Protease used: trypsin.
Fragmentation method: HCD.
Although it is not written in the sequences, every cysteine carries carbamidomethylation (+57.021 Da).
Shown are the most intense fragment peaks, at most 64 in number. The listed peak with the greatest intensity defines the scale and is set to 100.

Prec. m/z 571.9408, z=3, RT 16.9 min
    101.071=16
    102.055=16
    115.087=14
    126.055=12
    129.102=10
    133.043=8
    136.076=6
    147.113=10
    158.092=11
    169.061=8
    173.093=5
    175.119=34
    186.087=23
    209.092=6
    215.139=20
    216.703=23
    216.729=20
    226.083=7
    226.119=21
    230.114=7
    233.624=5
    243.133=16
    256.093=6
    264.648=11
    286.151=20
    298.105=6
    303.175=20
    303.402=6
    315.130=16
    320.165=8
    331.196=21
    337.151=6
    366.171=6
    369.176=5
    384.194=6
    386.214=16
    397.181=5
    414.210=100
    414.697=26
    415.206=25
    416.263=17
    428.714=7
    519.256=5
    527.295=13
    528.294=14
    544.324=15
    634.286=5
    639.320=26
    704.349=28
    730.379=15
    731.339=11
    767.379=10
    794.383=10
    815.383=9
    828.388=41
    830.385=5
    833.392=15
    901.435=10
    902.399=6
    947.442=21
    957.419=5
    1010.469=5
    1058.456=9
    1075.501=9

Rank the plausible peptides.
REQPQQNECQIQR [firm, 99%]

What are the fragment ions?
175.119 [y1], 303.175 [y2], 416.263 [y3], 544.324 [y4], 704.349 [y5], 833.392 [y6], 947.442 [y7], 1075.501 [y8], 286.151 [b2], 414.210 [b3], 639.320 [b5], 320.165 [b5^2+], 767.379 [b6], 384.194 [b6^2+], 1010.469 [b8], 158.092 [y1-NH3], 527.295 [y4-NH3], 815.383 [y6-H2O], 1058.456 [y8-NH3], 397.181 [b3-NH3], 386.214 [a3], 226.119 [int(QP)], 101.071 [Q immonium], 102.055 [E immonium], 133.043 [C(cam) immonium]

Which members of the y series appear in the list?
y1, y2, y3, y4, y5, y6, y7 and y8.